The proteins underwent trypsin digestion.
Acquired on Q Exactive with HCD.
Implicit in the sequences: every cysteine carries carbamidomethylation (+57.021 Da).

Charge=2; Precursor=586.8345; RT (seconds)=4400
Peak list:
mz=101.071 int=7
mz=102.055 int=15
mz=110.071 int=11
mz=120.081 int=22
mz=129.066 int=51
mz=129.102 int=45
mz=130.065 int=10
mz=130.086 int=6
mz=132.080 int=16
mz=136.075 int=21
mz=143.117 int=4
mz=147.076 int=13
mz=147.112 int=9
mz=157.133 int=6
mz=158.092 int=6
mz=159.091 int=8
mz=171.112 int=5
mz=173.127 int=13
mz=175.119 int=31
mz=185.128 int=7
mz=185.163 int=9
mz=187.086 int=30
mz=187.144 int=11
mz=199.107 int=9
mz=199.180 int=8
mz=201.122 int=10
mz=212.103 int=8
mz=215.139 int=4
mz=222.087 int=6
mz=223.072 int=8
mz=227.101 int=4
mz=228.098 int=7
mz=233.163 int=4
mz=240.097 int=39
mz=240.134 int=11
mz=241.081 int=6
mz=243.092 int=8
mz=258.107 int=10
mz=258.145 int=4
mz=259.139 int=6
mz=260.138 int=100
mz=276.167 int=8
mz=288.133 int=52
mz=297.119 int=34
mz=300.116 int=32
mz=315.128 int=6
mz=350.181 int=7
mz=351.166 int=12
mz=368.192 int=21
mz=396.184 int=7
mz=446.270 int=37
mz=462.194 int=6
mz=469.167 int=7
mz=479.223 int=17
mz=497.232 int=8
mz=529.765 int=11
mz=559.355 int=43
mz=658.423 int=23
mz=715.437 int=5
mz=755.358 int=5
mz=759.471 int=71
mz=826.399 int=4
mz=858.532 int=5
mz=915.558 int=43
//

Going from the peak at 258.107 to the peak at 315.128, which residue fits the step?
For a gap of 57.021, the match is glycine (G), with residue mass 57.021.

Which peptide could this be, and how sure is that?
EQGVTVIGLTR (99%)

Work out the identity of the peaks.
immonium Q at 101.071; a1 at 102.055; y1-NH3 at 158.092; y1 at 175.119; b2-H2O at 240.097; GVT-H2O internal at 240.134; b2-NH3 at 241.081; b2 at 258.107; GVT internal at 258.145; y2-NH3 at 259.139; y2 at 276.167; b3-H2O at 297.119; b3 at 315.128; b4-H2O at 396.184; y4 at 446.270; b5-H2O at 497.232; y5 at 559.355; y6 at 658.423; y7 at 759.471; y8 at 858.532; y9 at 915.558

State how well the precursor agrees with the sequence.
m/z (calc) = 586.8353; error = -1.4 ppm.

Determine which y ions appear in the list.
y1, y2, y4, y5, y6, y7, y8 and y9.

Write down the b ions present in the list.
b2 and b3.

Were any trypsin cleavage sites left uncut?
None were missed.